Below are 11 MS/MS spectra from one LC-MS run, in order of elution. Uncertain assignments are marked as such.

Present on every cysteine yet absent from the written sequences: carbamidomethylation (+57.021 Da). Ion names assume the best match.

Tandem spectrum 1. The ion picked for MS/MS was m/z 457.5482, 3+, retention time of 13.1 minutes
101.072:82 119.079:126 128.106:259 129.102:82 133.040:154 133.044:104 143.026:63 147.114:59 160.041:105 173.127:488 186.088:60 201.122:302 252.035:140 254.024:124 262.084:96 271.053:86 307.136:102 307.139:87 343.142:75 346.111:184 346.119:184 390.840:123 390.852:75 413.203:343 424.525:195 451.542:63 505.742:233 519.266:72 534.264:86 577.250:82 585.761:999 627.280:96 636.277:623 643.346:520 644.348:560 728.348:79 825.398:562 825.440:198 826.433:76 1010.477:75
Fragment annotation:
147.114 → y1
307.139 → y2
534.264 → y4
728.348 → y6
825.398 → y7
413.203 → y7^2+
1010.477 → y9
505.742 → y9^2+
585.761 → y10^2+
390.840 → y10^3+
636.277 → y11^2+
424.525 → y11^3+
201.122 → b2
129.102 → y1-H2O
577.250 → y10-NH3^2+
627.280 → y11-H2O^2+
343.142 → b3-H2O
173.127 → a2
451.542 → precursor-H2O^3+
186.088 → internal-GQ
262.084 → internal-TC
346.119 → internal-CGQ
519.266 → internal-PGHQV
101.072 → Imm-Q
133.044 → Imm-C(cam)
Top hit: VTCGQPGHQVCK
ID confidence: very strong
Other candidates: none in contention
Share of listed intensity explained: 65%; Precursor neutral mass: 1369.623 Da; Order not shown by the fragments: G4-Q5, G7-H8, Q9-V10

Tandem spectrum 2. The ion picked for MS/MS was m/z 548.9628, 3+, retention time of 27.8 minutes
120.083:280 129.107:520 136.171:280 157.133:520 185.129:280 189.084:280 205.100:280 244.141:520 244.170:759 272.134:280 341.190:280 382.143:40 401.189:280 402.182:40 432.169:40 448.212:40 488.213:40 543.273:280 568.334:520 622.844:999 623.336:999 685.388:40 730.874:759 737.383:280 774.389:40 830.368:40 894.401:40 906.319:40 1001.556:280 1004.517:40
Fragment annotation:
244.170 → y2
568.334 → y5
622.844 → y12^2+
730.874 → y14^2+
185.129 → b2
401.189 → b4
341.190 → y3-NH3
157.133 → a2
543.273 → precursor-NH3^3+
623.336 → y12^2+ isotope
Top hit: LASEPGTGHLNPLNPK
ID confidence: strong
Other candidates: none in contention
Share of listed intensity explained: 62%; Precursor neutral mass: 1643.867 Da; Order not shown by the fragments: L1-A2, S3-E4, P5-N11, P12-N14, P15-K16

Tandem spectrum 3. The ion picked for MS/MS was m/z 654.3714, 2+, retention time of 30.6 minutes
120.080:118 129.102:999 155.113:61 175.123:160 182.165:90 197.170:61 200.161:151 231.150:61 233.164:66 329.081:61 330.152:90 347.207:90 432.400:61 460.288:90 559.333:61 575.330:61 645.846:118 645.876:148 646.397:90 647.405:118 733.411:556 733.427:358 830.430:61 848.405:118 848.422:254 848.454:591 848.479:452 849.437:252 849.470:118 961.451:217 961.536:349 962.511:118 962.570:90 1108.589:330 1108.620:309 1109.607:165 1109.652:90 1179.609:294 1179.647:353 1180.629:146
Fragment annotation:
175.123 → y1
646.397 → y6
733.427 → y7
848.454 → y8
961.536 → y9
1108.589 → y10
1179.647 → y11
347.207 → b3
460.288 → b4
575.330 → b5
830.430 → y8-H2O
645.846 → precursor-NH3^2+
120.080 → Imm-F
849.470 → y8 isotope
1109.607 → y10 isotope
Top hit: KAFIDSSITVAR
ID confidence: very strong
Other candidates: none in contention
Share of listed intensity explained: 38%; Precursor neutral mass: 1306.728 Da; Order not shown by the fragments: S7-A11

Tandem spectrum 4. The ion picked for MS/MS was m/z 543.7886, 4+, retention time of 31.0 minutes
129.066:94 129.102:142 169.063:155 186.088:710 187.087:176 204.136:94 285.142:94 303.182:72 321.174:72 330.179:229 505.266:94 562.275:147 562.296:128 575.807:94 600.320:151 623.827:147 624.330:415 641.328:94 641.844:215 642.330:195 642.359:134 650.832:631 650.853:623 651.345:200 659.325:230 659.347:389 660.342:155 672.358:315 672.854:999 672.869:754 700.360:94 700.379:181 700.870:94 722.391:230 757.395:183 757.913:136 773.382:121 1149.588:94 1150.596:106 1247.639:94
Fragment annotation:
303.182 → y3
505.266 → y5
562.296 → y6
659.347 → y7
330.179 → y7^2+
773.382 → y8
600.320 → b10^2+
650.832 → b11^2+
700.379 → b12^2+
757.395 → b13^2+
641.328 → y7-H2O
642.330 → y7-NH3
321.174 → y7-H2O^2+
641.844 → b11-H2O^2+
651.345 → b11^2+ isotope
660.342 → y7 isotope
700.870 → b12^2+ isotope
Top hit: RLDRGQSWSLTVNPGTTGAR
ID confidence: strong
Other candidates: none in contention
Share of listed intensity explained: 35%; Precursor neutral mass: 2171.125 Da; Order not shown by the fragments: R1-L10, G18-R20

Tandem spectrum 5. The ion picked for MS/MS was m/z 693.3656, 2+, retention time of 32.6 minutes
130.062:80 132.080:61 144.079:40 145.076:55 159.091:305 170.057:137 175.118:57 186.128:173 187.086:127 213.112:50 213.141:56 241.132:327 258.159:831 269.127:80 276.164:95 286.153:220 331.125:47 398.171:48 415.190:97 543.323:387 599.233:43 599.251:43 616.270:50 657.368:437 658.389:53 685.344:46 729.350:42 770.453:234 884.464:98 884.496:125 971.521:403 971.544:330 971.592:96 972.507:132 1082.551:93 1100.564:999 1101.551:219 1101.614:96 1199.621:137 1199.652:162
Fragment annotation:
175.118 → y1
276.164 → y2
543.323 → y5
657.368 → y6
770.453 → y7
884.496 → y8
971.521 → y9
1100.564 → y10
1199.652 → y11
286.153 → b2
415.190 → b3
616.270 → b5
729.350 → b6
1082.551 → y10-H2O
599.251 → b5-NH3
258.159 → a2
331.125 → internal-ESN
159.091 → Imm-W
1101.551 → y10 isotope
Top hit: WVESNINPAVTR
ID confidence: very strong
Other candidates: none in contention
Share of listed intensity explained: 68%; Precursor neutral mass: 1384.717 Da; Order not shown by the fragments: P8-V10

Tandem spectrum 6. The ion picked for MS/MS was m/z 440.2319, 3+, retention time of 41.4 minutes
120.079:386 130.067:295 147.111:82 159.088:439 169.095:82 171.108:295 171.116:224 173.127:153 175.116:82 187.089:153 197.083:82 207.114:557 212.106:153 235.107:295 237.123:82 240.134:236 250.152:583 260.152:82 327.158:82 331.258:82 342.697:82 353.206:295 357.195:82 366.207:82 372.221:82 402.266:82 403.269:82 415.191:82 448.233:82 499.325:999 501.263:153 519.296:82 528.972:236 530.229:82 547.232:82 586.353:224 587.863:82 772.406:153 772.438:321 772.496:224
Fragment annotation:
147.111 → y1
402.266 → y4
499.325 → y5
586.353 → y6
772.438 → y7
235.107 → b2
547.232 → b5
530.229 → b5-NH3
207.114 → a2
240.134 → internal-PAA
120.079 → Imm-F
159.088 → Imm-W
Top hit: SFNPTWSPAAIK
ID confidence: very strong
Other candidates: none in contention
Share of listed intensity explained: 47%; Precursor neutral mass: 1317.674 Da; Order not shown by the fragments: S1-F2, N3-T5, A9-I11

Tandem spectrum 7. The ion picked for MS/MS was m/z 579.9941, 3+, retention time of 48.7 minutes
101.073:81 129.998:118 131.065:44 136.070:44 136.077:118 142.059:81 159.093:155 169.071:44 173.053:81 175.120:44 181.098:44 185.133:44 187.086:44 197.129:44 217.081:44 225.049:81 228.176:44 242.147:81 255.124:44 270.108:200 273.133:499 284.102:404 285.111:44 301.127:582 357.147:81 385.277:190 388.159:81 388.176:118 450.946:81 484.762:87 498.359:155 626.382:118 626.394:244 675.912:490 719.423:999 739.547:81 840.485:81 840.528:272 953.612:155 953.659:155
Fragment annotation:
175.120 → y1
626.394 → y5
840.528 → y7
953.612 → y8
675.912 → y12^2+
450.946 → y12^3+
719.423 → y13^2+
301.127 → b2
388.159 → b3
284.102 → b2-NH3
273.133 → a2
173.053 → internal-GD
242.147 → internal-LQ
270.108 → internal-PGD
101.073 → Imm-Q
159.093 → Imm-W
285.111 → b2-NH3 isotope
Top hit: NWSPGDKLTLQLPIR
ID confidence: very strong
Other candidates: none in contention
Share of listed intensity explained: 70%; Precursor neutral mass: 1736.960 Da; Order not shown by the fragments: N1-W2, P4-K7, T9-L10, Q11-I14

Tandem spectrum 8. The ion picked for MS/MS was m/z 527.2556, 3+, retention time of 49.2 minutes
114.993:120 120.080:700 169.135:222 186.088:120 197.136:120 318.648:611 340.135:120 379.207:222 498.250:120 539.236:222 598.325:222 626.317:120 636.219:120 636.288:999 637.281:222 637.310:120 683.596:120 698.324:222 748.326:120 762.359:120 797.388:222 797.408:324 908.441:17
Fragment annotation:
379.207 → y3
539.236 → y4
636.288 → y5
318.648 → y5^2+
797.388 → b8
169.135 → a2
186.088 → internal-GQ
120.080 → Imm-F
637.281 → y5 isotope
Top hit: VPPFGQGNFPCFGR
ID confidence: strong
Other candidates: none in contention
Share of listed intensity explained: 64%; Precursor neutral mass: 1578.745 Da; Order not shown by the fragments: V1-N8, F12-R14

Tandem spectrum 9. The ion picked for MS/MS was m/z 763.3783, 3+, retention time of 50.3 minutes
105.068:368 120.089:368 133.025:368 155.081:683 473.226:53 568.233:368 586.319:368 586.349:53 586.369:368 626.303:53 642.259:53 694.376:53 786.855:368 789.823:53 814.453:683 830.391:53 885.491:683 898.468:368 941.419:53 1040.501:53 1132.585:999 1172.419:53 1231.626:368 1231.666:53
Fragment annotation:
586.369 → y6
814.453 → y8
885.491 → y9
1132.585 → y11
1231.666 → y12
694.376 → y14^2+
626.303 → b6-H2O
941.419 → b9-NH3
1040.501 → b10-NH3
155.081 → internal-PG
Top hit: SQVESLCPGVVSCADIVAVAAR
ID confidence: strong
Other candidates: none in contention
Share of listed intensity explained: 53%; Precursor neutral mass: 2287.113 Da; Order not shown by the fragments: S1-P8, G9-V10, S12-C13, D15-I16, V17-R22

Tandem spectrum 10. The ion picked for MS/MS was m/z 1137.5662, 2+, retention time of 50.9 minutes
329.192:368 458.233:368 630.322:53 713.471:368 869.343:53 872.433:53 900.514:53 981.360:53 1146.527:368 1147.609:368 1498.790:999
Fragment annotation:
713.471 → y7
1498.790 → y15
329.192 → b3
458.233 → b4
Top hit: SQLEASCPGVVSCADILAVAAR
ID confidence: weak
Other candidates: none in contention
Precursor neutral mass: 2273.118 Da

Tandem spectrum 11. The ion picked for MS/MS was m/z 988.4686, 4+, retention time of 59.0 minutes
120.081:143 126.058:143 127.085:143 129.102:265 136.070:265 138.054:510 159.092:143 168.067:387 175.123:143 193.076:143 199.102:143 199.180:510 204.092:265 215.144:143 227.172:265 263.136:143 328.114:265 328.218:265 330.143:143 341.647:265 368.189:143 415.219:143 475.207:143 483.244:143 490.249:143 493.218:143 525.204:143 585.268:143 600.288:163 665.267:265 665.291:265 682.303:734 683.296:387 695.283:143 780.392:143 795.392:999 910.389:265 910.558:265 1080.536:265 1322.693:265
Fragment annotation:
175.123 → y1
585.268 → y4
682.303 → y5
341.647 → y5^2+
795.392 → y6
910.389 → y7
1080.536 → y9
1322.693 → y11
227.172 → b2
328.218 → b3
665.267 → y5-NH3
199.180 → a2
215.144 → internal-IT
328.114 → internal-PDD
120.081 → Imm-F
683.296 → y5 isotope
Top hit: LITPEGAKEFECPDDVYVLDHAEEIGIDLPYSCR
ID confidence: strong
Other candidates: none in contention
Share of listed intensity explained: 53%; Precursor neutral mass: 3949.845 Da; Order not shown by the fragments: P4-E23, E24-I25, G26-I27, Y31-C33

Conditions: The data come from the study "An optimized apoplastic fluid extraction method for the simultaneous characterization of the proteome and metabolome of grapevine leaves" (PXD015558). The specimen is from Vitis vinifera. Conditions of this sample: material: leaf apoplastic fluid; extract: apoplastic proteins, methanol/ammonium acetate precipitated, in-gel trypsin digest. enzyme=trypsin. Analysis was carried out on TripleTOF 6600.